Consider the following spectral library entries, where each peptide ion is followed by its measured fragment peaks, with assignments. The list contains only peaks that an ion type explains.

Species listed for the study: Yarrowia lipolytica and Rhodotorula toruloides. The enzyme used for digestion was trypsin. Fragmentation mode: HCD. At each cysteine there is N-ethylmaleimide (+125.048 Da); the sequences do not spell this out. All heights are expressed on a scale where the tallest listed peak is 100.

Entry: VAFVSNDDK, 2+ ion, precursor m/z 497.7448
120.080 30 imm. F
129.102 5 y1-H2O
130.086 2 y1-NH3
143.117 35 a2
147.112 4 y1
171.112 34 b2
191.118 3 internal AF-CO
219.112 3 internal AF
219.148 21 internal FV-CO
247.143 8 internal FV
262.139 9 y2
318.181 15 b3
377.167 4 y3
403.686 2 y7-H2O++
412.693 8 y7++
432.135 3 internal SNDD
491.209 6 y4
561.215 3 y5-NH3
578.240 68 y5
677.309 44 y6
824.376 100 y7
895.413 38 y8
Estimated probability: 99%

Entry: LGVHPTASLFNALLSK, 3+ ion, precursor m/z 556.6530
110.071 7 imm. H
120.080 84 imm. F
129.101 6 y1-H2O
147.112 7 y1
173.128 6 internal SL-CO
201.123 4 internal SL
216.133 5 y2-H2O
234.144 24 y2
262.118 11 internal FN
270.181 5 b3
294.157 4 internal GVH
299.170 9 internal NAL
333.155 6 internal FNA
347.228 25 y3
373.202 10 b8-H2O++
379.244 4 a4
382.209 7 b8++
388.219 5 y7-NH3++
396.734 17 y7++
407.239 15 b4
412.255 4 internal NALL
429.744 4 b9-H2O++
438.748 4 b9++
446.239 4 internal LFNA
460.313 19 y4
512.283 4 b10++
531.349 41 y5
569.305 8 b11++
604.824 12 b12++
628.366 12 y6-NH3
645.392 100 y6
658.366 4 b7-H2O
676.377 16 b7
735.412 4 a8
745.398 50 b8-H2O
763.409 78 b8
769.424 4 y15-NH3++
775.433 13 y7-NH3
777.934 13 y15++
792.461 93 y7
848.495 8 a9
858.481 36 b9-H2O
876.492 85 b9
905.544 8 y8
992.572 5 y9
1023.560 19 b10
1261.717 4 y12
Estimated probability: 99%

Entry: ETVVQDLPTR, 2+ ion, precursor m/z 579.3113
173.128 8 internal TV-CO
175.119 7 y1
201.123 6 internal TV
203.102 7 a2
213.087 26 b2-H2O
228.134 7 internal VQ
231.097 12 b2
312.155 35 b3-H2O
330.166 16 b3
343.161 9 internal VQD
356.191 12 y3-NH3
373.219 44 y3
401.238 5 a4
411.225 10 b4-H2O
414.732 7 y7++
429.233 7 b4
486.304 33 y4
601.331 54 y5
712.364 15 y6-NH3
729.390 100 y6
828.457 77 y7
927.526 33 y8
Estimated probability: 99%

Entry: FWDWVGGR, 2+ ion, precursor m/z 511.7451
120.081 30 imm. F
159.092 6 imm. W
175.119 3 y1
289.162 13 y3
302.114 5 internal WD
306.160 28 a2
334.155 19 b2
388.230 13 y4
438.211 2 y7++
449.182 12 b3
502.742 3 precursor-H2O++
574.310 32 y5
689.336 100 y6
875.414 17 y7
Estimated probability: 99%

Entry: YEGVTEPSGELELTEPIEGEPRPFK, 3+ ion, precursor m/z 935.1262
120.080 3 imm. F
136.075 11 imm. Y
265.117 12 a2
293.112 16 b2
350.134 17 b3
371.155 5 internal EPSG
421.207 13 a4
449.203 3 b4
585.320 8 y10++
613.285 4 internal PSGELE
644.388 9 y5
661.282 6 b6-H2O
830.452 9 y7
959.499 7 y8
970.989 7 y17++
1054.035 7 y19-H2O++
1063.043 100 y19++
1118.555 11 y20-H2O++
1127.560 12 y20++
1169.630 32 y10
1178.090 47 y21++
1256.130 29 y23++
1298.671 8 y11
1399.721 12 y12
1641.825 4 y14
Estimated probability: 99%